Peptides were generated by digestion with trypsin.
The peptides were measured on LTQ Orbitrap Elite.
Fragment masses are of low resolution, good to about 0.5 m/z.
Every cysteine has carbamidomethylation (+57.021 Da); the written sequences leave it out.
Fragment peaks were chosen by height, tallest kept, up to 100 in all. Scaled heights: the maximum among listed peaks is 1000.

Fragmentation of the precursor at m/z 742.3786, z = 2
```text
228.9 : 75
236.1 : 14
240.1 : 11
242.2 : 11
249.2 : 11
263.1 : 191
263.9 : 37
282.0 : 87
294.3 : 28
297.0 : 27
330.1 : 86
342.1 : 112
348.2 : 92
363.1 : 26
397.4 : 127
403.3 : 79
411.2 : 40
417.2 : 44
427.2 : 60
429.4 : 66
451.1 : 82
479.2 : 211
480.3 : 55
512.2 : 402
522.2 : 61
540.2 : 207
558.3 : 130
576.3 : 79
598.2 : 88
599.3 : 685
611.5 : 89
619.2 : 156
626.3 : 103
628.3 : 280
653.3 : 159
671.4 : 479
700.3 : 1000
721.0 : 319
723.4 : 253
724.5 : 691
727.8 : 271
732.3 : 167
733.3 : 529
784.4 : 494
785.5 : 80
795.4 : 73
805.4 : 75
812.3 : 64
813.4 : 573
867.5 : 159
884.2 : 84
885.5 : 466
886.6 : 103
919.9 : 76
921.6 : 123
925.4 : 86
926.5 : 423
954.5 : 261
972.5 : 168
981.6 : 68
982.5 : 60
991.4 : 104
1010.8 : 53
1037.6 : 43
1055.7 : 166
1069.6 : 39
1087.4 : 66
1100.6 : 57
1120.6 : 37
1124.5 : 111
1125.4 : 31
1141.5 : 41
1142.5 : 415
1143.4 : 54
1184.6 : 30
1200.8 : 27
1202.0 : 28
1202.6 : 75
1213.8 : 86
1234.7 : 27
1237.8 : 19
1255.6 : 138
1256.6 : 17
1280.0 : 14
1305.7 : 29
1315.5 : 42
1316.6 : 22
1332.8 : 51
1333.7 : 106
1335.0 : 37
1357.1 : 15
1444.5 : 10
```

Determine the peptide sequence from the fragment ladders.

Precursor (2+) at m/z 742.3786: neutral mass 1482.743 Da.

The y ions, taken from the C-terminus, build up from water plus a proton (19.018):
y(n) 282.0: +263.0 = residues not identified by this step
y(n) 512.2: +230.2 = possibly D + D, or E + T, or M + V (order not shown)
y(n) 599.3: +87.1 = S
y(n) 700.3: +101.0 = T
y(n) 813.4: +113.1 = L/I
y(n) 926.5: +113.1 = L/I
y(n) 1055.7: +129.2 = E
y(n) 1142.5: +86.8 = S
y(n) 1255.6: +113.1 = L/I
Final y -> MH+: 228.1 = possibly D + L/I, or E + V, or M + P, or N + N (order not shown)

Take a proton (1.007) as the start and read the b series from the N-terminus:
b(n) 342.1: +341.1 = residues not identified by this step
b(n) 558.3: +216.2 = possibly D + T, or E + S (order not shown)
b(n) 671.4: +113.1 = L/I
b(n) 784.4: +113.0 = L/I
b(n) 885.5: +101.1 = T
b(n) 972.5: +87.0 = S
b(n) 1087.4: +114.9 = D
b(n) 1202.6: +115.2 = D
b(n) 1333.7: +131.1 = M
MH+ - H2O - last b ion: 132.0 = residues not identified by this step

From these steps alone: [228.1 Da]LSELLTSDDM[132.0 Da]. L = Leu or Ile.

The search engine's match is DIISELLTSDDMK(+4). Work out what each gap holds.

- DI: calculated 228.111, observed 228.1
- K(+4): calculated 132.120, observed 132.0
Whole peptide: calculated 1482.743 Da, measured 1482.743.

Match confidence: 0.99
Peak assignments: y2 282.0; y4 512.2; y5 599.3; y6 700.3; y7 813.4; y8 926.5; y9 1055.7; y10 1142.5; y11 1255.6; y11 2+ 628.3; b3 342.1; b5 558.3; b6 671.4; b7 784.4; b8 885.5; b9 972.5; b10 1087.4; b11 1202.6; b12 1333.7; y7-H2O 795.4; y9-H2O 1037.6; y10-H2O 1124.5; b4-H2O 411.2; b5-H2O 540.2; b6-H2O 653.3; b8-H2O 867.5; b9-H2O 954.5; b10-H2O 1069.6; b11-H2O 1184.6; b12-H2O 1315.5; a12 1305.7; prec-H2O 2+ 733.3; b7 iso1 785.5; b8 iso1 886.6; y10-H2O iso1 1125.4; y10 iso1 1143.4; y11 iso1 1256.6